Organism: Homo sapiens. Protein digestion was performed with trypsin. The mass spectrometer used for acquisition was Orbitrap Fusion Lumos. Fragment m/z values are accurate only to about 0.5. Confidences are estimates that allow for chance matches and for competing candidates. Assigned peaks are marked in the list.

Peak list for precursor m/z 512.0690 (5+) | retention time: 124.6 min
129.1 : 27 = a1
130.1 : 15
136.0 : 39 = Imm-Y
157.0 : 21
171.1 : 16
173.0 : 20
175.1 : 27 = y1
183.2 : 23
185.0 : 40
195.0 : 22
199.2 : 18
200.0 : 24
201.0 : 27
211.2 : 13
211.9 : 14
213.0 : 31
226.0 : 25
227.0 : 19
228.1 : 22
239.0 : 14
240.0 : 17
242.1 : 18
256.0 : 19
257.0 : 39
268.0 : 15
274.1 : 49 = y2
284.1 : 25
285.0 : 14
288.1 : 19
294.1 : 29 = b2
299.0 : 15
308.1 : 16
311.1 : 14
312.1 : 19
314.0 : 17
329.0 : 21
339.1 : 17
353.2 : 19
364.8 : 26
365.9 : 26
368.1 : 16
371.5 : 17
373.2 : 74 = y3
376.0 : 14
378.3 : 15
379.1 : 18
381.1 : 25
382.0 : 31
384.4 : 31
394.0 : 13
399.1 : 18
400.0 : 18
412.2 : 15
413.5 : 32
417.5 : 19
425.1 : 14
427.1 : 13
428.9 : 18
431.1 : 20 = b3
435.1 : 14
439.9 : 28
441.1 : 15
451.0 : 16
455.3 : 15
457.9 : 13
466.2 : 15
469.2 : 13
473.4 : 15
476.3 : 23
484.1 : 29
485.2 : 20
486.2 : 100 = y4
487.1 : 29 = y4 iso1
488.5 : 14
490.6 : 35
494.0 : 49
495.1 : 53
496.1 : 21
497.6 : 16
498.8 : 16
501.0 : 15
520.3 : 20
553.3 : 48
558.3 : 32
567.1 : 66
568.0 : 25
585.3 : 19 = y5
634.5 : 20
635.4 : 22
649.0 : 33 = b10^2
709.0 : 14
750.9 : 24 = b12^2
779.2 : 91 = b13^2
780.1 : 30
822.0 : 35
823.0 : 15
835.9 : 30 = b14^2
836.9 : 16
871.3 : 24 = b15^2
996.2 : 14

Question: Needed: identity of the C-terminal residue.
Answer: Arginine (R)

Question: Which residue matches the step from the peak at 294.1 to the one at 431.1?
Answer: The match is histidine (H): gap 137.0, residue mass 137.1.

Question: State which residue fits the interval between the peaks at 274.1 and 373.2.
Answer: The match is valine (V): gap 99.1, residue mass 99.1.

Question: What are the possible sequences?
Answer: RHHSDLYSHYFGGLAETVLVVR [confident]

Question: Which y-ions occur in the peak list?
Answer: y1, y2, y3, y4 and y5.

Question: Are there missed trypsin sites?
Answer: Yes: after R1 (1 in all).